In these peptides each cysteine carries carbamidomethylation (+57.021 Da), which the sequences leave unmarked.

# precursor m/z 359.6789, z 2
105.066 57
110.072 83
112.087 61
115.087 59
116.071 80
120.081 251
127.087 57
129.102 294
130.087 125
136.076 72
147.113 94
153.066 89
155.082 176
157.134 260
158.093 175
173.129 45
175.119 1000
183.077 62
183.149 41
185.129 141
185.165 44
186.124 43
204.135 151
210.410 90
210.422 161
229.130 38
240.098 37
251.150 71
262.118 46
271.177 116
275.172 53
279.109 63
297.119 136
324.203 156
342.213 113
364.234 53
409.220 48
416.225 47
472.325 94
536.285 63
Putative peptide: (pyro)-QANFAGK
Probability correct: 99%
Mods: cyclisation to pyroglutamate on the N-terminus
Elemental formula: C32H47N9O10
Calculated mass: 717.3446 Da
Error: -1.9 ppm
Matched intensity: 31%
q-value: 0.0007
Source protein: ACB domain-containing protein (A0A1I8FFH1)
Position in protein: 57-63
Precursor neutral mass: 717.343 Da
Order not shown by the fragments: Q1-A2
Ion assignments:
Imm-F	120.08
y1-H2O	129.10
y1-NH3	130.09
y1	147.11
a2	155.08
b2	183.08
y2-H2O	186.12
y2	204.14
y3	275.17
b3-H2O	279.11
b3	297.12
y5	536.29

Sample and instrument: Origin (species): Macrostomum lignano. Footprint, tail tissue or PNA pull-down proteins reduced (DTT), alkylated (iodoacetamide), digested with trypsin, chymotrypsin, V8, LysC or LysN, ZipTip C18 cleanup; nano-HPLC C18 column coupled to Q Exactive. The sample: strain: DV1. Cleaved with trypsin. Acquisition details: instrument Q Exactive, fragmentation HCD.